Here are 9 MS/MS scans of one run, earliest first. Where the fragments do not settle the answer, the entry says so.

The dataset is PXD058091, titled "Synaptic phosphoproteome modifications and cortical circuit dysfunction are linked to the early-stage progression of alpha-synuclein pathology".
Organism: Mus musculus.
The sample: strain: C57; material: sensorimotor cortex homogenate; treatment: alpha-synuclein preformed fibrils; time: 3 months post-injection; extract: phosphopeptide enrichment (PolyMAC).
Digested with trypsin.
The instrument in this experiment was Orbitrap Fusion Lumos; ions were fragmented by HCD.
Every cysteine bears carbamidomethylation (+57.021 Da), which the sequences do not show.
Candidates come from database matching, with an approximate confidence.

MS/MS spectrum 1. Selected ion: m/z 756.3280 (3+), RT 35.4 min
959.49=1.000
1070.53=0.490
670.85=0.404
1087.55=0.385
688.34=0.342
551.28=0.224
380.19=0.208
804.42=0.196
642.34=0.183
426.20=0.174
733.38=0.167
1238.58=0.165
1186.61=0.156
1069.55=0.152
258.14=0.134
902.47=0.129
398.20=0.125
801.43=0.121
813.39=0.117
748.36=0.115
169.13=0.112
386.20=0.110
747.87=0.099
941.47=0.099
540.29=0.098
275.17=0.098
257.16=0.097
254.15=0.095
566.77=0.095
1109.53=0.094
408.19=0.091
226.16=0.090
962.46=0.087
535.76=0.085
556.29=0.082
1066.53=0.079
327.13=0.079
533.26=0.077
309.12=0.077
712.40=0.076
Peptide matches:
1. RQSS[Phospho]VTSQS[Phospho]QDVASLSSPSR | very low, 10%
2. RQS[Phospho]SVTSQS[Phospho]QDVASLSSPSR | very low, 10%
3. RQSS[Phospho]VTS[Phospho]QSQDVASLSSPSR | very low, 10%
4. RQS[Phospho]SVTS[Phospho]QSQDVASLSSPSR | very low, 10%
The fragments leave the site open.
Peak annotations for the first candidate: 533.26 (y5), 540.29 (b5-H3PO4), 733.38 (y7), 804.42 (y8)
Likely co-fragmented peptide: GDGPVQGTIHFEQK (2+), giving 275.17 (y2), 327.13 (b4), 426.20 (b5), 551.28 (y4), 688.34 (y5), 801.43 (y6), 902.47 (y7), 959.49 (y8), 962.46 (b10), 1087.55 (y9), 1109.53 (b11), 1238.58 (b12)

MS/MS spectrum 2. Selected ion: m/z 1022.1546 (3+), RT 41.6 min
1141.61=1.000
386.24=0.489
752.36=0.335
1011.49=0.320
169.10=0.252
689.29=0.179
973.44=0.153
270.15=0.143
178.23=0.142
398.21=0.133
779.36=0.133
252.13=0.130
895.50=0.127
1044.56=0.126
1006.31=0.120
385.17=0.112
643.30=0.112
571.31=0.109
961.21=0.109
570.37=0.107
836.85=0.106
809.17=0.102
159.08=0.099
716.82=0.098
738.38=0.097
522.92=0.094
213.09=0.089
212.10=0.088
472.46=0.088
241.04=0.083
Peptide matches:
1. SAT[Phospho]PATDGRATPATEESTVPATQSSALPAAK | very low, 25%
2. SATPATDGRAT[Phospho]PATEESTVPATQSSALPAAK | very low, 20%
The fragments leave the site open.
Peak annotations for the first candidate: 159.08 (b2), 169.10 (int PA), 252.13 (int PAT-H2O), 270.15 (int PAT), 385.17 (int PATD), 386.24 (y4), 570.37 (y6), 571.31 (y12^2+), 1011.49 (b11-H3PO4), 1044.56 (y11), 1141.61 (y12)

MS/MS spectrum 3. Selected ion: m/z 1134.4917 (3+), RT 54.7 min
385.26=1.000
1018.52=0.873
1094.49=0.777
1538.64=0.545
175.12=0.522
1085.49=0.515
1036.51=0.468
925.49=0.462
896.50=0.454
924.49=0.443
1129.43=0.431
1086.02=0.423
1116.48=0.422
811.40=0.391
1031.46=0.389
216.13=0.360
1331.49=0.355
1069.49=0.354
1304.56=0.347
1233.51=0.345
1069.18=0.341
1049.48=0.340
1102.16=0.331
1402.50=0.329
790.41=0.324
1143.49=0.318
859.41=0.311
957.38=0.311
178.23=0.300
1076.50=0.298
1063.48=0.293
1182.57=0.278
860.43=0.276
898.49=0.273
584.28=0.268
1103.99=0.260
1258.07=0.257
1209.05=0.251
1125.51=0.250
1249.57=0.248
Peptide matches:
1. SKKYS[Phospho]DVEVPASVTGHSFASDGDSGTCS[Phospho]PLR | low, 50%
2. S[Phospho]KKYSDVEVPASVTGHSFASDGDSGTCS[Phospho]PLR | very low, 15%
3. SKKYS[Phospho]DVEVPASVTGHSFASDGDS[Phospho]GTCSPLR | very low, 10%
4. SKKYS[Phospho]DVEVPASVTGHSFASDGDSGT[Phospho]CSPLR | very low, 5%
The fragments leave the site open.
Peak annotations for the first candidate: 175.12 (y1), 216.13 (b2), 385.26 (y3), 790.41 (b7-H3PO4), 859.41 (y8-H3PO4), 957.38 (y8), 1018.52 (b9-H3PO4), 1031.46 (y10-H3PO4), 1094.49 (y22-H3PO4^2+), 1129.43 (y10), 1233.51 (y12-H3PO4), 1258.07 (y25-H3PO4^2+), 1304.56 (y13-H3PO4), 1331.49 (y12), 1538.64 (y15-H3PO4)

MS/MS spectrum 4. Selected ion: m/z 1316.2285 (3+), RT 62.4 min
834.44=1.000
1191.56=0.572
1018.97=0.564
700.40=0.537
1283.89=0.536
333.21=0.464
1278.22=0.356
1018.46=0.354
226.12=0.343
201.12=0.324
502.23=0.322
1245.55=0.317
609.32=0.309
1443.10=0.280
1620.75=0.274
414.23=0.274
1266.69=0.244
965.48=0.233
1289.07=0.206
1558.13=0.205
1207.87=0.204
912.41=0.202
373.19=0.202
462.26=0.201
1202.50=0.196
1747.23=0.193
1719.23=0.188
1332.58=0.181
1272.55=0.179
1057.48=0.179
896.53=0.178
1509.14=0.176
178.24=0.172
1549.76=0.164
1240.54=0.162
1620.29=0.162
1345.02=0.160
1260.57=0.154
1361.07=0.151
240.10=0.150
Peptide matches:
1. DLKGPSSQEDESGGLEDS[Phospho]PDRGACSTPEMPQFESVK | moderate, 70%
2. DLKGPSSQEDES[Phospho]GGLEDSPDRGACSTPEMPQFESVK | very low, 15%
The fragments leave the site open.
Peak annotations for the first candidate: 201.12 (a2), 333.21 (y3), 373.19 (int PQF), 414.23 (b4), 462.26 (y4), 609.32 (y5), 834.44 (y7), 965.48 (y8), 1018.46 (y18^2+), 1018.97 (y18^2+ 13C), 1057.48 (b10)

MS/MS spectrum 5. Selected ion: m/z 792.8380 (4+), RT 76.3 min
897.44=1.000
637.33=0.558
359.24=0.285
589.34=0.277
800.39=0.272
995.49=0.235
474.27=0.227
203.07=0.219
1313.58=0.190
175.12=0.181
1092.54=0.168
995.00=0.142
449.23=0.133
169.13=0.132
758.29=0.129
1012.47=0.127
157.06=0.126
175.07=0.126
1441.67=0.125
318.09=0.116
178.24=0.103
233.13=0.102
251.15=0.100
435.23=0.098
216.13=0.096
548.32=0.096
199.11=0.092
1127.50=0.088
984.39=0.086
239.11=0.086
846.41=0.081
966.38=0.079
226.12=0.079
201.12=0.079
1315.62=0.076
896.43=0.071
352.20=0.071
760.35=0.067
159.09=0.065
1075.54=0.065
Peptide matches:
1. SDDS[Phospho]KSSS[Phospho]PEPVTHLKWDDPYYDIAR | very low, 30%
2. SDDSKS[Phospho]SS[Phospho]PEPVTHLKWDDPYYDIAR | very low, 25%
3. SDDSKSS[Phospho]S[Phospho]PEPVTHLKWDDPYYDIAR | very low, 25%
4. SDDS[Phospho]KS[Phospho]SSPEPVTHLKWDDPYYDIAR | very low, 5%
The fragments leave the site open.
Peak annotations for the first candidate: 159.09 (imm(W)), 175.07 (a2), 175.12 (y1), 201.12 (int VT), 203.07 (b2), 216.13 (int KS), 239.11 (int TH), 251.15 (int HL), 318.09 (b3), 352.20 (int THL), 359.24 (y3), 435.23 (int PVTH), 449.23 (y7^2+), 474.27 (y4), 548.32 (int PVTHL), 637.33 (y5), 800.39 (y6), 846.41 (y13^2+), 897.44 (y7), 995.00 (y16^2+), 995.49 (y16^2+ 13C), 1012.47 (y8), 1127.50 (y9), 1313.58 (y10), 1441.67 (y11)

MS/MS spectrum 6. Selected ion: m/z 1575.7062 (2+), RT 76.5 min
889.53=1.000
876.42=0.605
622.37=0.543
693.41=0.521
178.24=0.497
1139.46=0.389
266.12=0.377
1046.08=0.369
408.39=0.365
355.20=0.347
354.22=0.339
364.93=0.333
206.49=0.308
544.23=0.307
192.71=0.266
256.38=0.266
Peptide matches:
1. LTESMTNVLEGDSMDQDVES[Phospho]PVAIHQPK | low, 60%
Peak annotations: 266.12 (int HQ), 354.22 (y3-H2O), 355.20 (y3-NH3), 622.37 (y5), 693.41 (y6), 876.42 (b8), 889.53 (y8)

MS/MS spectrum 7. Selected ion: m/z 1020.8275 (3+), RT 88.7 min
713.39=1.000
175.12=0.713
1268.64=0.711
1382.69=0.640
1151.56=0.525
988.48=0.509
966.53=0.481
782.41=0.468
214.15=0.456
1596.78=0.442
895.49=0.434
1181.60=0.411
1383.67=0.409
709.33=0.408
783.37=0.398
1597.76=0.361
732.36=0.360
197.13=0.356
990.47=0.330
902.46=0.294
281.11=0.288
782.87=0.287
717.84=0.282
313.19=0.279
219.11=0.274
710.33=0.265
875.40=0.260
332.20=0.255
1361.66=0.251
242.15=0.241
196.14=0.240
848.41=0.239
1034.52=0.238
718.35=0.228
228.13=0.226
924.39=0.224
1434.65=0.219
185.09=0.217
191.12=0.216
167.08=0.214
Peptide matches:
1. QLAQEAHNIYHEFLSSQALS[Phospho]PVNIDR | high, 90%
Error: +3.4 ppm
Peak annotations: 175.12 (y1), 197.13 (int PV), 214.15 (a2), 228.13 (int NI), 242.15 (b2), 313.19 (b3), 713.39 (y6), 717.84 (b12^2+), 782.41 (y7-H3PO4), 782.87 (b13-NH3^2+), 783.37 (b13-NH3^2+ 13C), 875.40 (b8-NH3), 895.49 (y8-H3PO4), 966.53 (y9-H3PO4), 988.48 (b9-NH3), 990.47 (b17-NH3^2+), 1268.64 (y12-H3PO4)

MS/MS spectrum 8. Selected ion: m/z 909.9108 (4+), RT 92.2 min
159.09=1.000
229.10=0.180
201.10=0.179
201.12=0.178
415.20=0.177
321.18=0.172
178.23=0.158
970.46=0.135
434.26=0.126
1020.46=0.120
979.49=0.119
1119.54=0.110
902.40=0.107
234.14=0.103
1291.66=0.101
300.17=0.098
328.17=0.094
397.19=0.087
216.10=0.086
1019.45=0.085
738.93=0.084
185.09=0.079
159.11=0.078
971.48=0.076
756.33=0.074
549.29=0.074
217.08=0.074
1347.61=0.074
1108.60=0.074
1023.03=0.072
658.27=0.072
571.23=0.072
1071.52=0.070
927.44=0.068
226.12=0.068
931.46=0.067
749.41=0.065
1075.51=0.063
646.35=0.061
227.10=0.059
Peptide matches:
1. DLWPMVSPEDTQSLSFSEES[Phospho]PSKETSLDISSK | moderate, 65%
2. DLWPMVSPEDTQSLSFS[Phospho]EESPSKETSLDISSK | very low, 20%
The fragments leave the site open.
Peak annotations for the first candidate: 159.09 (imm(W)), 185.09 (int SP), 201.10 (int PM-CO), 201.12 (a2), 216.10 (int QS), 217.08 (int DT), 227.10 (int PE), 229.10 (int PM), 234.14 (y2), 300.17 (int LW), 321.18 (y3), 328.17 (int PMV), 397.19 (b3-H2O), 415.20 (b3), 434.26 (y4), 549.29 (y5), 646.35 (y12^2+), 658.27 (int PEDTQS), 749.41 (y7), 902.40 (y16^2+), 970.46 (y18-H3PO4^2+), 979.49 (y9), 1019.45 (y18^2+), 1291.66 (y12), 1347.61 (y24-NH3^2+)

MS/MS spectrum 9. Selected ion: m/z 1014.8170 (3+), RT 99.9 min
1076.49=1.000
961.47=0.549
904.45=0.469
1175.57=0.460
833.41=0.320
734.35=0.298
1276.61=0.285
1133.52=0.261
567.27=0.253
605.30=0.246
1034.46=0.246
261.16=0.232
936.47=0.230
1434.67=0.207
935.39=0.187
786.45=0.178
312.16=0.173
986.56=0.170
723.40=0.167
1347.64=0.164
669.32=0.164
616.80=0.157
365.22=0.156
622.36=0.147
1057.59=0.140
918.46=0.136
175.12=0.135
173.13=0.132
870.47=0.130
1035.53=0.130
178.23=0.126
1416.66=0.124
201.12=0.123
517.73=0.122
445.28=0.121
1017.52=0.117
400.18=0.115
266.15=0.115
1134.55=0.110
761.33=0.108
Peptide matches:
1. SPSQSS[Phospho]LPAVVVETFSATVNGAVEGSAGTGR | low, 40%
2. SPSQS[Phospho]SLPAVVVETFSATVNGAVEGSAGTGR | very low, 30%
3. S[Phospho]PSQSSLPAVVVETFSATVNGAVEGSAGTGR | very low, 15%
The fragments leave the site open.
Peak annotations for the first candidate: 175.12 (y1), 400.18 (b4), 605.30 (y7), 669.32 (b7-H3PO4), 734.35 (y8), 833.41 (y9), 904.45 (y10), 935.39 (b9), 936.47 (b10-H3PO4), 961.47 (y11), 1034.46 (b10), 1133.52 (b11), 1416.66 (y16-NH3)
Likely co-fragmented peptide: TVPPAVTGVTFLSGGQSEEEASINLNAINK (3+), giving 201.12 (b2), 261.16 (y2), 445.28 (y4), 723.40 (b8), 786.45 (y7), 986.56 (y9)